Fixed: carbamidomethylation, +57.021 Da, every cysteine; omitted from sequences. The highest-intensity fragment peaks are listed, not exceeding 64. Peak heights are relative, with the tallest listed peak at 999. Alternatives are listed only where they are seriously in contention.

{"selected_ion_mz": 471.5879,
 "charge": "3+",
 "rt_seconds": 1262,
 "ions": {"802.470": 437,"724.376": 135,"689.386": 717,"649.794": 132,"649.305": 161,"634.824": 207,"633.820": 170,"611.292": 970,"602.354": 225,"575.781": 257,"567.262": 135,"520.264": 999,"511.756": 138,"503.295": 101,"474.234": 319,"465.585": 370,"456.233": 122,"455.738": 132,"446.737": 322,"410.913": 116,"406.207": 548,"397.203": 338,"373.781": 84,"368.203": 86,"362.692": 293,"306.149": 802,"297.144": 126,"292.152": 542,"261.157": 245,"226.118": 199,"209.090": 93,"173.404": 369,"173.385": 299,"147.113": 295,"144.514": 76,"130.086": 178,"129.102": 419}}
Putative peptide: RDTTHLSVELNK
P(correct): 99%
Molecular formula: C59H101N19O21
Error: -0.1 ppm
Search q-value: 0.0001
Protein: DsrE/DsrF-like family protein (FEAC_02130, A0A0D8FXH7)
Measured neutral mass: 1411.742 Da
Residues the ladder does not order: R1-T4
Peak labels: 129.102 = y1-H2O; 130.086 = y1-NH3; 147.113 = y1; 261.157 = y2; 297.144 = b5-H2O++; 306.149 = b5++; 362.692 = b6++; 397.203 = b7-H2O++; 406.207 = b7++; 446.737 = b8-H2O++; 455.738 = b8++; 465.585 = prec-H2O+++; 474.234 = b4; 520.264 = b9++; 602.354 = y5; 611.292 = b5; 689.386 = y6; 724.376 = b6; 802.470 = y7

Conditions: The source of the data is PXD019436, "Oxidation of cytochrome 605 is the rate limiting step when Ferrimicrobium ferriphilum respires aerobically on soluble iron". Derived from Ferrimicrobium acidiphilum DSM 19497. Cleavage enzyme: trypsin. Spectra were recorded on Orbitrap Fusion using HCD fragmentation.